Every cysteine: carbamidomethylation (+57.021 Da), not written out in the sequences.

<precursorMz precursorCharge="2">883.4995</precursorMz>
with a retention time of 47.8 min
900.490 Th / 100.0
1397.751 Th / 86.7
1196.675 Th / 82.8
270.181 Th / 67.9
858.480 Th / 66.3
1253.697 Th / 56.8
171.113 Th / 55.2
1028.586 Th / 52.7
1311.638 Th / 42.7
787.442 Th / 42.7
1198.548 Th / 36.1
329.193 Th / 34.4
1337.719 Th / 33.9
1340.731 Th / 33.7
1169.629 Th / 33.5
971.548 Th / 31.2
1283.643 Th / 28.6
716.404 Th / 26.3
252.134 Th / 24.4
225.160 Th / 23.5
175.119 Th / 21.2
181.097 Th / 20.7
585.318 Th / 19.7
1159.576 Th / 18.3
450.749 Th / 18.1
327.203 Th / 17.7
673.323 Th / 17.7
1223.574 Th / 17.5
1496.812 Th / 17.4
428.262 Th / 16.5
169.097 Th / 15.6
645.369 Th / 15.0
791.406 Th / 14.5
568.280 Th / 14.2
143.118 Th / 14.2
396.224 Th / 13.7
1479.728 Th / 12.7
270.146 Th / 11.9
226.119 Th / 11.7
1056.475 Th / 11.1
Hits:
- VAVVGSGPAGLAAAQQLTR (confidence 0.99)
Molecular formula: C76H132N24O24 | Monoisotopic mass: 1764.9846 Da | Precursor error: -0.1 ppm | Matched intensity: 53% | Precursor neutral mass: 1764.984 Da | Order not fixed by the main ion series: V1-A2, P8-A9, G10-L11, Q15-T18
Fragment assignments:
900.490 Th / 100.0 (unassigned)
1397.751 Th / 86.7 (y15)
1196.675 Th / 82.8 (y12)
270.181 Th / 67.9 (b3)
858.480 Th / 66.3 (y8)
1253.697 Th / 56.8 (y13)
171.113 Th / 55.2 (b2)
1028.586 Th / 52.7 (y10)
1311.638 Th / 42.7 (unassigned)
787.442 Th / 42.7 (y7)
1198.548 Th / 36.1 (unassigned)
329.193 Th / 34.4 (unassigned)
1337.719 Th / 33.9 (unassigned)
1340.731 Th / 33.7 (y14)
1169.629 Th / 33.5 (unassigned)
971.548 Th / 31.2 (unassigned)
1283.643 Th / 28.6 (unassigned)
716.404 Th / 26.3 (y6)
252.134 Th / 24.4 (unassigned)
225.160 Th / 23.5 (unassigned)
175.119 Th / 21.2 (y1)
181.097 Th / 20.7 (unassigned)
585.318 Th / 19.7 (unassigned)
1159.576 Th / 18.3 (unassigned)
450.749 Th / 18.1 (unassigned)
327.203 Th / 17.7 (internal AVVG)
673.323 Th / 17.7 (unassigned)
1223.574 Th / 17.5 (unassigned)
1496.812 Th / 17.4 (y16)
428.262 Th / 16.5 (unassigned)
169.097 Th / 15.6 (internal PA)
645.369 Th / 15.0 (y5)
791.406 Th / 14.5 (unassigned)
568.280 Th / 14.2 (unassigned)
143.118 Th / 14.2 (a2)
396.224 Th / 13.7 (unassigned)
1479.728 Th / 12.7 (unassigned)
270.146 Th / 11.9 (unassigned)
226.119 Th / 11.7 (internal GPA)
1056.475 Th / 11.1 (unassigned)
Likely interfering peptide: MDNLVDRPDAAIPAPTAPGATLTGAGR, 3+, precursor 883.45. Ions: y10 900.490, b9 1056.475, y13 1169.629, b11 1198.548, b12 1311.638, y15 1337.719, b14 1479.728

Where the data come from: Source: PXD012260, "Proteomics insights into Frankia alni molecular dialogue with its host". Organism of origin: Frankia alni ACN14a. Proteomic profiling of the nitrogen-fixing actinobacterium Frankia alni ACN14a to define proteins involved in its molecular dialogue with its actinorhizal plant host. Sample conditions: strain: ACN14a. Enzyme: trypsin. Spectra were acquired on Q Exactive.